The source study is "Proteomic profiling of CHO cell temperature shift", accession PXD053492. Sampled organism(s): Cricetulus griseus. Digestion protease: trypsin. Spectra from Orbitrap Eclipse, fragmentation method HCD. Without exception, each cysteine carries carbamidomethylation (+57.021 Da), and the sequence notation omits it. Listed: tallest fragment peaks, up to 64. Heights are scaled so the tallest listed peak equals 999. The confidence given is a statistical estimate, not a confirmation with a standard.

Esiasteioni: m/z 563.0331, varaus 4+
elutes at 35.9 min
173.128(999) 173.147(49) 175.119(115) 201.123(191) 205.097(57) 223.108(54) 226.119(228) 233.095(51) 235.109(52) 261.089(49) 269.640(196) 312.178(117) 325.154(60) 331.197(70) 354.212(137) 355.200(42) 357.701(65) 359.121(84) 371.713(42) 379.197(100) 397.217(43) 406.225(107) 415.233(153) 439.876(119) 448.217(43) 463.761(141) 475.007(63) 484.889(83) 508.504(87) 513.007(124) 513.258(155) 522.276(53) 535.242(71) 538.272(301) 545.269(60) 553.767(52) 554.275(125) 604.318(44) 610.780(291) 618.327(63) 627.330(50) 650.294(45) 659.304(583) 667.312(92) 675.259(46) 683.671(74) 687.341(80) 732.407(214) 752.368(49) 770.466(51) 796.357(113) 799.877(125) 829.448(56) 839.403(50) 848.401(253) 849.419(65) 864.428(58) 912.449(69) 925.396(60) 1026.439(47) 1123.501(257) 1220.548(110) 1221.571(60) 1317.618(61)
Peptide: TVPQKPPPSPPPTEEEPEHR
Confidence: high, 99%
Molecular formula: C99H153N27O33 | Theoretical neutral mass: 2248.1124 Da | Bond coverage: 14 of 19 | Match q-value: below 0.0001 | Measured neutral mass: 2248.103 Da | Residues whose order the peaks leave open: T1-V2, P3-Q4, P7-S9, P17-E18
Interpreted peaks:
173.128(999)(a2) 173.147(49)(?) 175.119(115)(y1) 201.123(191)(b2) 205.097(57)(?) 223.108(54)(y5(3+)) 226.119(228)(internal-PQ) 233.095(51)(?) 235.109(52)(?) 261.089(49)(?) 269.640(196)(y4(2+)) 312.178(117)(y2) 325.154(60)(y5-H2O(2+)) 331.197(70)(?) 354.212(137)(internal-PQK) 355.200(42)(?) 357.701(65)(?) 359.121(84)(?) 371.713(42)(?) 379.197(100)(internal-PPPS) 397.217(43)(?) 406.225(107)(?) 415.233(153)(?) 439.876(119)(y11(3+)) 448.217(43)(?) 463.761(141)(?) 475.007(63)(?) 484.889(83)(?) 508.504(87)(?) 513.007(124)(y18(4+)) 513.258(155)(y18(4+) isotope) 522.276(53)(?) 535.242(71)(?) 538.272(301)(y4) 545.269(60)(?) 553.767(52)(?) 554.275(125)(?) 604.318(44)(?) 610.780(291)(y10(2+)) 618.327(63)(?) 627.330(50)(?) 650.294(45)(y5-NH3) 659.304(583)(y11(2+)) 667.312(92)(y5) 675.259(46)(?) 683.671(74)(y18(3+)) 687.341(80)(?) 732.407(214)(?) 752.368(49)(?) 770.466(51)(?) 796.357(113)(y6) 799.877(125)(y14(2+)) 829.448(56)(?) 839.403(50)(y15-H2O(2+)) 848.401(253)(y15(2+)) 849.419(65)(?) 864.428(58)(?) 912.449(69)(y16(2+)) 925.396(60)(y7) 1026.439(47)(y8) 1123.501(257)(y9) 1220.548(110)(y10) 1221.571(60)(?) 1317.618(61)(y11)